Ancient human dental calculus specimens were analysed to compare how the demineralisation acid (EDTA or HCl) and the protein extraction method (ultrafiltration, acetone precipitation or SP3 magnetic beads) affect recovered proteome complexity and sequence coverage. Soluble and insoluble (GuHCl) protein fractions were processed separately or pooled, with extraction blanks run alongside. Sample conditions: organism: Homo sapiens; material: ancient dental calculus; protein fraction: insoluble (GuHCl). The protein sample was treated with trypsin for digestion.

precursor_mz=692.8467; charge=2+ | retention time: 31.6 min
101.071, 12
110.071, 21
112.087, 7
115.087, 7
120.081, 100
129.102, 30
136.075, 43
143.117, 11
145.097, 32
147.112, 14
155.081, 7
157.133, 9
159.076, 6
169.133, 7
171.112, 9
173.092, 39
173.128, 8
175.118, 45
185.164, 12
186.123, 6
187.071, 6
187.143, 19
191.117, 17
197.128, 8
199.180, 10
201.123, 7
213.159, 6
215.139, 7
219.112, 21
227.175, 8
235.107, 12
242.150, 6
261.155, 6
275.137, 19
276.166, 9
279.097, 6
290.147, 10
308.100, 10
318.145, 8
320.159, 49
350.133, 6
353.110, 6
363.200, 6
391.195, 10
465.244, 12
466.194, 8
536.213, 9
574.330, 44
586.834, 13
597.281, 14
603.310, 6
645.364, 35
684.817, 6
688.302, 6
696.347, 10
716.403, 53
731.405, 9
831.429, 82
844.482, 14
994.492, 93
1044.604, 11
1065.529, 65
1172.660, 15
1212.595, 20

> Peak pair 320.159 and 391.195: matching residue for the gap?
The two peaks differ by 71.036; this matches alanine (A), residue mass 71.037.

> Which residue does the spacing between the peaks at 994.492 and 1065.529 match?
The gap equals 71.037 and corresponds to alanine (A), which has a residue mass of 71.037.

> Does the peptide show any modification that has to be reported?
No, none.

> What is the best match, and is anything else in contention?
{"TAFAYDAAGQLTR": 0.99}

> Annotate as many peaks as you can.
101.071 = immonium Q; 112.087 = immonium R-NH3; 120.081 = immonium F; 136.075 = immonium Y; 145.097 = a2+; 155.081 = b2-H2O+; 159.076 = int(DA-CO); 173.092 = b2+; 175.118 = y1+; 187.071 = int(DA); 187.143 = int(LT-CO); 191.117 = int(AF-CO); 197.128 = int(LT-H2O); 215.139 = int(LT); 219.112 = int(AF); 235.107 = int(AY); 242.150 = int(QL); 276.166 = y2+; 279.097 = int(YD); 290.147 = int(AFA); 320.159 = b3+; 350.133 = int(AYD); 363.200 = a4+; 391.195 = b4+; 574.330 = y5+; 645.364 = y6+; 716.403 = y7+; 831.429 = y8+; 994.492 = y9+; 1065.529 = y10+; 1212.595 = y11+